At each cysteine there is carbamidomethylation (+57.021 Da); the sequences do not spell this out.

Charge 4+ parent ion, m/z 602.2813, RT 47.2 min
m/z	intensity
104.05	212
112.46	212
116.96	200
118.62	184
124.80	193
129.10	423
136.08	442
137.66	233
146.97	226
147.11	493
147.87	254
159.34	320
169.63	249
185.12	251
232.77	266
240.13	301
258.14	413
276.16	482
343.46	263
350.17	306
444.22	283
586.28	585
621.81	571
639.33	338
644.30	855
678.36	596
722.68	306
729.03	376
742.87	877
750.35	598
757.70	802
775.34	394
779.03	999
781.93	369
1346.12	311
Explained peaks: y(1) +K 147.11, y(2) +E 276.16, y(5) +SYI 639.33, y(10)++ 621.81, y(11)++ +L 678.36, y(12)++ +E 742.87, y(19)+++ 779.03, b(4) 444.22, b(6) +AE 644.30, b(7) +M 775.34, y(1)-H2O 129.10, y(2)-H2O 258.14, p-CH4SO++++ 586.28, immonium M 104.05, immonium Y 136.08
Proposed sequence: ASERAEMM(+15.99)ELNDRFASYIEK
Chance of being right: 85%
Other candidates: ASERAEM(+15.99)MELNDRFASYIEK (prob. 15%)
Mods: oxidation on M8 | Calculated mass: 2405.0991 Da | Share of listed intensity explained: 56% | Backbone bonds with an ion: 10 of 19 | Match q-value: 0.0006 | Protein: Glial fibrillary acidic protein (GFAP, P14136) | Location: 67-86 | Organism: Homo sapiens | Precursor neutral mass: 2405.096 Da | Order not fixed by the main ion series: S2-R4, A5-E6, N11-A15, S16-I18

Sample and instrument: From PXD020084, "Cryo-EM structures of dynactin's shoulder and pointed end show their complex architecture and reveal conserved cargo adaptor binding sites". Taxonomy: Homo sapiens. Conditions of this sample: run type: fraction series; material: purified dynactin complex from brain; treatment: BS3 crosslinking; dose: 1.5 mM BS3; time: 2 hours crosslinking at 4 °C; extract: strong cation exchange crosslink enrichment; fraction: SCX fractions 20-21. Digestion was done with trypsin. Spectrometer: Orbitrap Fusion Lumos.